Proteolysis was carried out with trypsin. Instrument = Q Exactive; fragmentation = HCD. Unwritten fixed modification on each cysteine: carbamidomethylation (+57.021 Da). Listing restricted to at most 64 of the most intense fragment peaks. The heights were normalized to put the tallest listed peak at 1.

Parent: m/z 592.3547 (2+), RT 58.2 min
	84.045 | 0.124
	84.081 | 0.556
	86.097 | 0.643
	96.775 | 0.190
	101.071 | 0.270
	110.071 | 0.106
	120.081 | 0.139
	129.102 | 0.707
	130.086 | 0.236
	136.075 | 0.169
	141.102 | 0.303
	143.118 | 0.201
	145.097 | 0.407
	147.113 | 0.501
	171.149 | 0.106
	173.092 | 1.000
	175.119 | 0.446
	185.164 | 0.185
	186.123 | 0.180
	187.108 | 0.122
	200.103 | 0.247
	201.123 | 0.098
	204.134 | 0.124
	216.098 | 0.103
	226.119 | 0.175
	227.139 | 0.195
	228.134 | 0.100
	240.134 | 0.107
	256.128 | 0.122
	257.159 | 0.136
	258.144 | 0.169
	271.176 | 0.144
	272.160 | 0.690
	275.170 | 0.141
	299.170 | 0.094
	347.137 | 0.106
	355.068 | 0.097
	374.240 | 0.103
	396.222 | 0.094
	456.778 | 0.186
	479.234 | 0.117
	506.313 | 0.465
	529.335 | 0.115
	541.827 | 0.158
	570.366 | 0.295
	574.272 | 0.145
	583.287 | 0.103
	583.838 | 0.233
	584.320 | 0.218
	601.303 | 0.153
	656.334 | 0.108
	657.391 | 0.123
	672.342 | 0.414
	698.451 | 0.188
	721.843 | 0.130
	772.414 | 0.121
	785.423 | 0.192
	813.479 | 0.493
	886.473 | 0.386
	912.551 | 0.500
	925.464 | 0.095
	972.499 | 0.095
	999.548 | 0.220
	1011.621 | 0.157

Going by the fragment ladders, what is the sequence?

Precursor neutral mass is 1182.695 Da (m/z 592.3547, charge state 2+).

The y series goes from the C-terminus, and its starting value is water plus a proton (19.018):
y1 147.113: +128.095 = K
y2 275.170: +128.057 = Q
y3 374.240: +99.070 = V
y5 570.366: +196.126 = maybe P + V; order not shown
y6 698.451: +128.085 = K
y7 813.479: +115.028 = D
y8 912.551: +99.072 = V
y9 1011.621: +99.070 = V
Final y -> MH+: 172.08 = maybe A + T; order not shown

Here is the b series, read from the N-terminus and starting from a proton (1.007):
b2 173.092: +172.085 = maybe A + T; order not shown
b3 272.160: +99.068 = V

What the steps support is [172.085 Da]VVDK[196.126 Da]VQK; they leave the rest open.

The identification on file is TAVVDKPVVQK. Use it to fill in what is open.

Gap 172.085 -> TA (172.085)
Gap 196.126 -> PV (196.121)
Calculated mass 1182.697 Da; observed 1182.695 Da.

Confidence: high
Identified fragments:
173.092  b(2)
129.102  y(1)-H2O
272.160  b(3)
84.081  imm K-NH3
147.113  y(1)
912.551  y(8)
813.479  y(7)
506.313  y(9)++
145.097  a(2)
570.366  y(5)
101.071  imm Q
130.086  y(1)-NH3
583.838  precursor-NH3++
698.451  y(6)
456.778  y(8)++
258.144  y(2)-NH3
541.827  y(10)++
1011.621  y(9)
275.170  y(2)
257.159  y(2)-H2O
84.045  imm Q-NH3
374.240  y(3)
299.170  b(6)-NH3++